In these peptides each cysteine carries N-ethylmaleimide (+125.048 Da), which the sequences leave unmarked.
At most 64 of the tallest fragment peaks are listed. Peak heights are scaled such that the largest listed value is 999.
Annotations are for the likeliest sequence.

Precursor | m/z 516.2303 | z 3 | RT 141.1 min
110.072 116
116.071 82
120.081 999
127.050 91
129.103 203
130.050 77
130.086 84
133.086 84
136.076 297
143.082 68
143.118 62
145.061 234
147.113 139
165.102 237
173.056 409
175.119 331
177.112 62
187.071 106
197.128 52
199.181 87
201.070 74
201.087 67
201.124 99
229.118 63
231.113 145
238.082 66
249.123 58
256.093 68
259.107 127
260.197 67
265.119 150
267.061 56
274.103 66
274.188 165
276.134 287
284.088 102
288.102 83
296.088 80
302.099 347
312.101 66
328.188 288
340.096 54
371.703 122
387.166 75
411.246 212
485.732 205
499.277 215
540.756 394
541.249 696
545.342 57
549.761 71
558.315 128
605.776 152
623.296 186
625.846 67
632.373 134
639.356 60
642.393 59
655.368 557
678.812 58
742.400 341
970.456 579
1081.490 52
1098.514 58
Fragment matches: 175.119: y1 | 274.188: y2 | 411.246: y3 | 558.315: y4 | 655.368: y5 | 328.188: y5++ | 742.400: y6 | 371.703: y6++ | 970.456: y7 | 485.732: y7++ | 1098.514: y8 | 549.761: y8++ | 623.296: y9++ | 173.056: b2 | 302.099: b3 | 1081.490: y8-NH3 | 540.756: y8-H2O++ | 541.249: y8-NH3++ | 678.812: y10-H2O++ | 284.088: b3-H2O | 145.061: a2 | 274.103: a3 | 187.071: GE internal | 276.134: FQ internal | 110.072: Imm-H | 120.081: Imm-F
Ranked matches:
- DGEFQCSPFHVR (confidence 0.99)
Modified residues: only the fixed ones; Chemical formula: C68H95N19O21S; Calculated monoisotopic mass: 1545.6671 Da; Error: +1.3 ppm; Cleavages seen: 10 of 11; Order not fixed by the main ion series: D1-G2

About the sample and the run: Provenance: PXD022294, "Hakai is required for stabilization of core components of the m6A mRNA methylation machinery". The sample is from Drosophila melanogaster. Sample conditions: strain: S2R+; material: cells; genotype: control knockdown (lacZ dsRNA). Enzyme: trypsin. Acquisition details: instrument Q Exactive Plus, fragmentation HCD.